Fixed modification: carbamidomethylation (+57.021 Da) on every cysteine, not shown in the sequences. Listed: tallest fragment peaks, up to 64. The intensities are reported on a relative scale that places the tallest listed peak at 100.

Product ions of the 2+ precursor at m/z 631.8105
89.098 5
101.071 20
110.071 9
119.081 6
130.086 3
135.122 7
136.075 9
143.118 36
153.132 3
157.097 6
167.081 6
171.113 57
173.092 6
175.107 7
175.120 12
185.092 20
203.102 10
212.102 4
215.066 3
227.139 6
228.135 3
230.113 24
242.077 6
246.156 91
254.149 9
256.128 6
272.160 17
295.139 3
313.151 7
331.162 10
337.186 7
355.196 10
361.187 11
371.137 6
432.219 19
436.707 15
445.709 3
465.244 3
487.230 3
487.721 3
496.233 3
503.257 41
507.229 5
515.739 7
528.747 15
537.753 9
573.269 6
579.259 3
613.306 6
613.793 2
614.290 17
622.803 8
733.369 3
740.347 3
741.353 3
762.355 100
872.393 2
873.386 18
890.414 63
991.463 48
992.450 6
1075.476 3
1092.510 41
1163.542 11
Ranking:
* VATTQMQAADAR - 99%
PTMs: none | Error: -1.6 ppm | Bonds covered: 9 of 11 | From protein: Aminopeptidase N (ANPEP, P15144) | Protein positions: 207-218 | Taxon: Homo sapiens | Neutral mass: 1261.606 Da | Order taken from the database: M6-Q7, A9-D10
Explained peaks: y1 = 175.12, y2 = 246.16, y4 = 432.22, y5 = 503.26, y7 = 762.36, y8 = 890.41, y8²⁺ = 445.71, y9 = 991.46, y9²⁺ = 496.23, y10 = 1092.51, y11 = 1163.54, b2 = 171.11, b3 = 272.16, y6-H2O = 613.31, y8-NH3 = 873.39, y8-H2O²⁺ = 436.71, y9-H2O²⁺ = 487.23, y9-NH3²⁺ = 487.72, y10-NH3 = 1075.48, y10-H2O²⁺ = 537.75, y11-H2O²⁺ = 573.27, b3-H2O = 254.15, b4-H2O = 355.20, b6-H2O = 614.29, a2 = 143.12, precursor-H2O²⁺ = 622.80, internal AT = 173.09, internal TT-CO = 175.11, internal TT-H2O = 185.09, internal TT = 203.10, internal TQ-H2O = 212.10, internal TQ = 230.11, internal TTQ-H2O = 313.15, internal TTQ = 331.16, imm. Q = 101.07

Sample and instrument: Origin (species): Homo sapiens. Sample conditions: strain: HCA2-hTert; material: primary fibroblasts; genotype: ATG7 knockout; treatment: heavy SILAC labeling (13C6 Arg, 13C6 Lys); time: 6 days of labeling; medium: SILAC MEM with 15% dialyzed FBS; setting: confluent quiescent culture. For these spectra the fragmentation method was HCD.